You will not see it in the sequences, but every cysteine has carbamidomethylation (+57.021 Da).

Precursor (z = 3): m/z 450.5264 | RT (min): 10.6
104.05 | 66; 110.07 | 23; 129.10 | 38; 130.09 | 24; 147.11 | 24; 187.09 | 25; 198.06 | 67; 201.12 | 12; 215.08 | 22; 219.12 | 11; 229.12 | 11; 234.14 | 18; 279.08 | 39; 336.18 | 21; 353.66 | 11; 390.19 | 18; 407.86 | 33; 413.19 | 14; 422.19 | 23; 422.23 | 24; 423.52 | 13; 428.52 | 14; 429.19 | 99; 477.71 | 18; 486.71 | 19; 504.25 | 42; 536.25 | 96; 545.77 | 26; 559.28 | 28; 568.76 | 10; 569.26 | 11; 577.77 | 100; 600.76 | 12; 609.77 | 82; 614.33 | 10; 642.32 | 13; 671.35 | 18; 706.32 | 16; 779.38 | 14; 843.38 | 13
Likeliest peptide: MM[+15.9949]VEHM[+15.9949]HSTSK
Estimated confidence: 0.90
Other possibilities: M[+15.9949]MVEHM[+15.9949]HSTSK, probability 0.10
PTMs: oxidation on M2 and oxidation on M6
Molecular formula: C53H88N16O19S3
Theoretical neutral mass: 1348.5574 Da
Intensity explained: 78%
Protein: Condensin complex subunit 1 (dpy-28, Q9U2M1)
Neutral mass: 1348.557 Da
Order not shown by the fragments: S8-T9
Annotated peaks for the first candidate:
mz,ion
104.05,M immonium
110.07,H immonium
129.10,y1-H2O
130.09,y1-NH3
147.11,y1
201.12,internal-VE-CO
215.08,b2-CH4SO
229.12,internal-VE
234.14,y2
279.08,b2
353.66,y6 2+
390.19,y7-CH4SO 2+
413.19,y7-H2O 2+
422.19,y7 2+
422.23,y4
429.19,prec-CH4SO 3+
477.71,y8-H2O 2+
486.71,y8 2+
504.25,y9-CH4SO 2+
536.25,y9 2+
559.28,y5
577.77,y10-CH4SO 2+
600.76,y10-H2O 2+
609.77,y10 2+
642.32,y6-CH4SO
706.32,y6
779.38,y7-CH4SO
843.38,y7

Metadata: The biological source of the sample is Caenorhabditis elegans. Recorded for this sample: treatment: BS3 cross-linking; dose: 0.5 mM BS3; extract: in-gel trypsin digest of cross-linked bands. Protease: trypsin. Note that the instrument was Orbitrap Ascend.